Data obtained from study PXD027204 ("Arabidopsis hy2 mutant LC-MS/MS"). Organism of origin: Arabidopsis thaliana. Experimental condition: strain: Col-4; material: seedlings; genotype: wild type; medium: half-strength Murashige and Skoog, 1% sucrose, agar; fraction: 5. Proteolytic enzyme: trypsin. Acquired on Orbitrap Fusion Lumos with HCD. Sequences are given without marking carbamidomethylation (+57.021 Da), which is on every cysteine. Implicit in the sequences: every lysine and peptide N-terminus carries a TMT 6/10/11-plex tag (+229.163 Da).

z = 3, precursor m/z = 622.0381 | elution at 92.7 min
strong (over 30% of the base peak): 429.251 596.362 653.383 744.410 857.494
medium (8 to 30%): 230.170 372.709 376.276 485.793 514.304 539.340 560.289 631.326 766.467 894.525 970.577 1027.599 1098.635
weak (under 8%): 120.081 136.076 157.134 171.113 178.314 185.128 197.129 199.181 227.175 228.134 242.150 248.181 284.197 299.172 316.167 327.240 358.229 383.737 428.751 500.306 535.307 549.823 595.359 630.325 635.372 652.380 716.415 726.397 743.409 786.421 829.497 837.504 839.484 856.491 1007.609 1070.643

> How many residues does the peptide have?
14 residues long.

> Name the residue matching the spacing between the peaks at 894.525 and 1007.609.
The residue matching the gap of 113.084 is leucine or isoleucine (L/I), residue mass 113.084.

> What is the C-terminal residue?
Lysine, written K.

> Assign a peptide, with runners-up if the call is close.
1) QSDAILLGAIGGYK (confident, 99%)

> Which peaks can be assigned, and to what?
136.076 -> imm Y, 157.134 -> internal AI-CO, 171.113 -> internal LG, 185.128 -> internal AI, 199.181 -> internal IL-CO, 227.175 -> internal IL, 228.134 -> internal IGG, 230.170 -> cleaved tag, 242.150 -> internal LGA, 284.197 -> internal LLG, 299.172 -> internal GAIG, 358.229 -> b1, 376.276 -> y1, 383.737 -> y5^2, 539.340 -> y2, 560.289 -> b3, 596.362 -> y3, 631.326 -> b4, 635.372 -> y4-H2O, 653.383 -> y4, 716.415 -> a5, 726.397 -> b5-H2O, 744.410 -> b5, 766.467 -> y5, 829.497 -> a6, 837.504 -> y6, 839.484 -> b6-H2O, 857.494 -> b6, 894.525 -> y7, 970.577 -> b7, 1007.609 -> y8, 1027.599 -> b8, 1070.643 -> a9, 1098.635 -> b9